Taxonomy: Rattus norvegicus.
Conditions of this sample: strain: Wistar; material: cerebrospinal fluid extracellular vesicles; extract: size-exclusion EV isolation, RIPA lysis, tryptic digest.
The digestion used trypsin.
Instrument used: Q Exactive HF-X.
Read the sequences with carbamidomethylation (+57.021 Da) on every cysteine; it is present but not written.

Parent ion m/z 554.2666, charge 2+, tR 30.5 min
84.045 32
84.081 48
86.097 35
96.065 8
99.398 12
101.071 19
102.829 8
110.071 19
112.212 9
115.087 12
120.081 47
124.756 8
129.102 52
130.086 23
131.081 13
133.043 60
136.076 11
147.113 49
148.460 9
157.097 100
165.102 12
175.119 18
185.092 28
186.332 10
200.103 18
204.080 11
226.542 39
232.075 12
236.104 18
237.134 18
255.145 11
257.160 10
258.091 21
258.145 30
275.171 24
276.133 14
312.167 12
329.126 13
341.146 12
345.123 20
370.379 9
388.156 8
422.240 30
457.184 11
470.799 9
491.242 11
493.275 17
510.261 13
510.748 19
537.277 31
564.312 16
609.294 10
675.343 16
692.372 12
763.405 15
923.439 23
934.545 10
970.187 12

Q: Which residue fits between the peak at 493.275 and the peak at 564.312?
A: The gap equals 71.037 and corresponds to alanine (A), which has a residue mass of 71.037.

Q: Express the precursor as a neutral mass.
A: Using (m/z − 1.00728) × 2, the mass is 1106.519 Da.

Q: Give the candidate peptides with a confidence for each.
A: SPCAQAAFQK
Estimated probability: 0.99

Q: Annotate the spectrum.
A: 147.113 [y1], 275.171 [y2], 422.240 [y3], 493.275 [y4], 564.312 [y5], 692.372 [y6], 763.405 [y7], 923.439 [y8], 510.748 [y9(2+)], 185.092 [b2], 345.123 [b3], 129.102 [y1-H2O], 130.086 [y1-NH3], 257.160 [y2-H2O], 258.145 [y2-NH3], 675.343 [y6-NH3], 157.097 [a2], 329.126 [int. PCA], 457.184 [int. PCAQ], 84.045 [Q-NH3 immonium], 84.081 [K-NH3 immonium], 101.071 [Q immonium], 120.081 [F immonium], 133.043 [C(cam) immonium]